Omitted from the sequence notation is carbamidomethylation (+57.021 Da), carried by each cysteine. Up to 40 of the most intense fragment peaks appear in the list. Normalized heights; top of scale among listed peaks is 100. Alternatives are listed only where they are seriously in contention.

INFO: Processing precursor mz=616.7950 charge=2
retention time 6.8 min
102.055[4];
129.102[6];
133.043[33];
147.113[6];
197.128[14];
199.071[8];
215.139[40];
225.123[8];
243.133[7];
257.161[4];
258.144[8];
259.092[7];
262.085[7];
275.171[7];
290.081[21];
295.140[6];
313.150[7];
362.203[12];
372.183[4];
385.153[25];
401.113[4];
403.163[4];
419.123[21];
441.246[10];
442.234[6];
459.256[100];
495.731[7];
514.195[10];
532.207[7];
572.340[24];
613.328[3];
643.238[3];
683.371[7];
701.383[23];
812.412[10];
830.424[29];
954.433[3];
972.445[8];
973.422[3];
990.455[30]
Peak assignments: {"y1 +K": 147.113, "y2 +Q": 275.171, "y3 +S": 362.203, "y4 +P": 459.256, "y5 +L": 572.340, "y6 +E": 701.383, "y7 +E": 830.424, "y8 +C": 990.455, "y8 2+": 495.731, "b2 +EL": 243.133, "b3 +C": 403.163, "b4 +E": 532.207, "y1-H2O": 129.102, "y2-H2O": 257.161, "y2-NH3": 258.144, "y4-H2O": 441.246, "y4-NH3": 442.234, "y6-H2O": 683.371, "y7-H2O": 812.412, "y8-H2O": 972.445, "y8-NH3": 973.422, "b2-H2O": 225.123, "b3-H2O": 385.153, "b4-H2O": 514.195, "b5-H2O": 643.238, "a1": 102.055, "a2": 215.139, "int EE": 259.092, "int CE-CO": 262.085, "int CE": 290.081, "int PSQ-H2O": 295.140, "int PSQ": 313.150, "int CEE-H2O": 401.113, "int CEE": 419.123, "Imm-C(cam)": 133.043}
Proposed sequence: ELCEELPSQK
Confidence in the match: 0.99
Close rivals: n/a
Error: -0.0 ppm
Intensity explained: 94%
Bonds covered: 8 of 9
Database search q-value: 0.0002
Order taken from the database: E1-L2

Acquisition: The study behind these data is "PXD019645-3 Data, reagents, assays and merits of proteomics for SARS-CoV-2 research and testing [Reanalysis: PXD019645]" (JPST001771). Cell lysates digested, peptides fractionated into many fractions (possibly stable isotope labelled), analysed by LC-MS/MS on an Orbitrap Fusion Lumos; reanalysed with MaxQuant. Sample conditions: material: cells. Proteins were subjected to digestion with trypsin. Spectra from Orbitrap Fusion Lumos.